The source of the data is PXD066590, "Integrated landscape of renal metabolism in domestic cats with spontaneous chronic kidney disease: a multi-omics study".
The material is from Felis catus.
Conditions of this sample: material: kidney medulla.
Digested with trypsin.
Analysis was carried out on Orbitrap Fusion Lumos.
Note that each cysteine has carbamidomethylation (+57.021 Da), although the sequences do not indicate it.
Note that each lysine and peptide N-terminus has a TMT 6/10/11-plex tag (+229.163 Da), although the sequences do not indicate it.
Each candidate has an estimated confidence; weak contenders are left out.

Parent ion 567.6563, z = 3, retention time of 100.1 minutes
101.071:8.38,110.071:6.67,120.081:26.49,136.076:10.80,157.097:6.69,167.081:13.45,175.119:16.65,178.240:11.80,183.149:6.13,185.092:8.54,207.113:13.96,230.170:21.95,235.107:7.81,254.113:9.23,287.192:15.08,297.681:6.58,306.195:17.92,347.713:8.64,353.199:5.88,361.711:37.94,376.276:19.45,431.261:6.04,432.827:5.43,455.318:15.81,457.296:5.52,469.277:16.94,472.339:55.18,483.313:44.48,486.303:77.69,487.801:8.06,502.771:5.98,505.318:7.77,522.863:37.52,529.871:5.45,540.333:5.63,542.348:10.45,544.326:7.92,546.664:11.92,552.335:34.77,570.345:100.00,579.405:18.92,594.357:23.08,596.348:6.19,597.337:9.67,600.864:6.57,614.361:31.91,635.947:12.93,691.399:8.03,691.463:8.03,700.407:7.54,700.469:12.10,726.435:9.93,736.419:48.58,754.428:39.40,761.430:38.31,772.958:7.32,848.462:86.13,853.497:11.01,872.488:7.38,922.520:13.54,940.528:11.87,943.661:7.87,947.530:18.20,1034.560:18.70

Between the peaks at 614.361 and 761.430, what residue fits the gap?
Peak-to-peak difference 147.069; matches phenylalanine (F), residue mass 147.068.

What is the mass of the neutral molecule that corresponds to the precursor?
1699.947 Da, found by subtracting 1.00728 from the m/z and multiplying the difference by 3.

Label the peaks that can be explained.
101.071: Q immonium; 120.081: F immonium; 157.097: internal SP-CO; 167.081: internal SP-H2O; 175.119: y1; 185.092: internal SP; 207.113: internal SF-CO; 230.170: intact tag; 235.107: internal SF; 287.192: b1; 455.318: a3; 469.277: y4-NH3; 483.313: b3; 486.303: y4; 542.348: a4; 552.335: b4-H2O; 570.345: b4; 596.348: y5-H2O; 597.337: y5-NH3; 614.361: y5; 726.435: a6; 736.419: b6-H2O; 754.428: b6; 761.430: y6; 848.462: y7; 853.497: b7; 922.520: b8-H2O; 940.528: b8; 947.530: y8; 1034.560: y9

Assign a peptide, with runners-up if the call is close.
1) GPVSPSVSFQPLTR (0.99)